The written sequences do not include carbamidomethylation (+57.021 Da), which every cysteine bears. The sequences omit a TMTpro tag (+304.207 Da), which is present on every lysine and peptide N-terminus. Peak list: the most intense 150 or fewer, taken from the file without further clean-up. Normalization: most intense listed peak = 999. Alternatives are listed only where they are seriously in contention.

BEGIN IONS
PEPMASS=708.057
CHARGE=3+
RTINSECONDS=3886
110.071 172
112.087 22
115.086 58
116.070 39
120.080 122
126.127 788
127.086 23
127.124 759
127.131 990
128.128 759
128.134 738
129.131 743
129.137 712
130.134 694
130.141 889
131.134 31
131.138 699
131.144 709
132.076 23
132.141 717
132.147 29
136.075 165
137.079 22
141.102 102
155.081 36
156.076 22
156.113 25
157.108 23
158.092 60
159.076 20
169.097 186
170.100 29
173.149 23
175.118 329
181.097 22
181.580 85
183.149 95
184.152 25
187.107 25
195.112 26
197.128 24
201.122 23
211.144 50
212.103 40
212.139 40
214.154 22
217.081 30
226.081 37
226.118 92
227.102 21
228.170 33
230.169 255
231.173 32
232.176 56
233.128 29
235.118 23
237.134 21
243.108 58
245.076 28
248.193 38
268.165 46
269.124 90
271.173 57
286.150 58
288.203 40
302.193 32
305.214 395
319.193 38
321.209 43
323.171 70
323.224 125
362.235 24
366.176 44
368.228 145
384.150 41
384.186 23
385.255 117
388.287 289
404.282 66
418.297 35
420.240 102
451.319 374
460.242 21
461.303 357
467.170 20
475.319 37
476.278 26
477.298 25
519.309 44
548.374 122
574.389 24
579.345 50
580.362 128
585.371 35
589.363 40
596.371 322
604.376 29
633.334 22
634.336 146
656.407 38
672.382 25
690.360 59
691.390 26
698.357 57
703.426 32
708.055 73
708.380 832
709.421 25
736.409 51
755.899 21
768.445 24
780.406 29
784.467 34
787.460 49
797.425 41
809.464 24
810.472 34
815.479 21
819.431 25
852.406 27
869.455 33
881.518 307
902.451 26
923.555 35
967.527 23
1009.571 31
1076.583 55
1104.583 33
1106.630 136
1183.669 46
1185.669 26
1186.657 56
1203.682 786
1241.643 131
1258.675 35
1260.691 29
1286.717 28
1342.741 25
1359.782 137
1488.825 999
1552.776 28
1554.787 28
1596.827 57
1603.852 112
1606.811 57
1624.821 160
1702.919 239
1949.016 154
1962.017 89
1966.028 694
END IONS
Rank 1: DVN[Deamidated]ERPPQPQASIPLR (confident, 99%)
Modified residues: deamidation on N3
Calculated monoisotopic mass: 2121.1503 Da
Intensity explained: 68%
Bond coverage: 15 of 15
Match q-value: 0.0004
Precursor neutral mass: 2121.149 Da
Order taken from the database: none
Peak labels:
112.087  Imm-R-NH3
126.127  tag reporter
127.124  tag reporter
127.131  tag reporter
128.128  tag reporter
128.134  tag reporter
129.131  tag reporter
129.137  tag reporter
130.134  tag reporter
130.141  tag reporter
131.134  tag reporter
131.138  tag reporter
131.144  tag reporter
132.141  tag reporter
132.147  tag reporter
157.108  y1-H2O
158.092  y1-NH3
159.076  int. AS
175.118  y1
183.149  int. IP-CO
184.152  int. IP-CO isotope
195.112  int. PP
201.122  int. SI
211.144  int. IP
217.081  int. N[Deamidated]E-CO
226.118  int. PQ
245.076  int. N[Deamidated]E
271.173  y2-NH3
286.150  int. ER
288.203  y2
305.214  tag ion
323.171  int. PPQ
368.228  y3-NH3
384.186  int. PQAS
385.255  y3
420.240  b1
460.242  b5++
519.309  b2
585.371  y5
634.336  b3
656.407  y6
708.055  precursor+++
736.409  y13-NH3++
784.467  y7
869.455  b13++
881.518  y8
902.451  b5-NH3
1009.571  y9
1106.630  y10
1185.669  y11-H2O
1186.657  y11-NH3
1203.682  y11
1241.643  b8
1359.782  y12
1488.825  y13
1596.827  a12
1603.852  y14
1606.811  b12-H2O
1624.821  b12
1702.919  y15

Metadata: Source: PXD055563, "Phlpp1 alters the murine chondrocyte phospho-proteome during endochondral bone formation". This sample is of Mus musculus origin. Experimental condition: material: chondrocytes; extract: total protein (unenriched); fraction: 03. Digestion was done with trypsin. The instrument was Orbitrap Fusion Lumos.